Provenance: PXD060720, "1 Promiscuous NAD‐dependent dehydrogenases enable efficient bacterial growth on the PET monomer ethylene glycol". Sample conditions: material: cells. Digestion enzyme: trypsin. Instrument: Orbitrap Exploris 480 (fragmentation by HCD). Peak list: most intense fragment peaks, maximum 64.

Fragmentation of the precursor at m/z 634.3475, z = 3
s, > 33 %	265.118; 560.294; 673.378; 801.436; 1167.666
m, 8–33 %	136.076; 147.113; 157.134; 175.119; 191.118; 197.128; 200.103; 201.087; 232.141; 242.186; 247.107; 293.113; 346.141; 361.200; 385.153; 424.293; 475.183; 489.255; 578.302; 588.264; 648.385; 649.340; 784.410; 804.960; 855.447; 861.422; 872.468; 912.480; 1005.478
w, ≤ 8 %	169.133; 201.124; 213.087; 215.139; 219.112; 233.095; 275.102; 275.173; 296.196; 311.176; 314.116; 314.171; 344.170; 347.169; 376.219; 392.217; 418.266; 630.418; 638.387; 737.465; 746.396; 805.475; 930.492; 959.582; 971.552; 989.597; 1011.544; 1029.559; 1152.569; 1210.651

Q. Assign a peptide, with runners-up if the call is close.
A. EYAELKPVVAQIAQWR
How sure: very strong, 99%

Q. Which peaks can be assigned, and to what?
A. 136.076 immonium Y, 169.133 internal-PV-CO, 175.119 y1, 197.128 internal-PV, 200.103 internal-AQ, 201.087 internal-AE, 242.186 internal-LK, 265.118 a2, 275.102 b2-H2O, 293.113 b2, 296.196 internal-PVV, 314.171 internal-AEL, 344.170 y2-NH3, 346.141 b3-H2O, 361.200 y2, 424.293 internal-KPVV, 475.183 b4-H2O, 489.255 y3, 560.294 y4, 588.264 b5-H2O, 648.385 y11++, 673.378 y5, 784.410 y6-NH3, 801.436 y6, 804.960 y14++, 855.447 y7-NH3, 872.468 y7, 912.480 b8-H2O, 930.492 b8, 971.552 y8, 1011.544 b9-H2O, 1029.559 b9, 1167.666 y10, 1210.651 b11-H2O

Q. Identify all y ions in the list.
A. y1, y2, y3, y4, y5, y6, y7, y8, y10, y11 and y14.

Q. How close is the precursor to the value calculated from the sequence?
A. The computed m/z is 634.3475; the error is therefore 0.0 ppm.

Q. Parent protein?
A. Peptide chain release factor 1 (prfA, A1B0G1), residues 36 to 51.

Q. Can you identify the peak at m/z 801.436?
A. m/z 801.436 is y6: the last 6 residues (QIAQWR), charge 1+.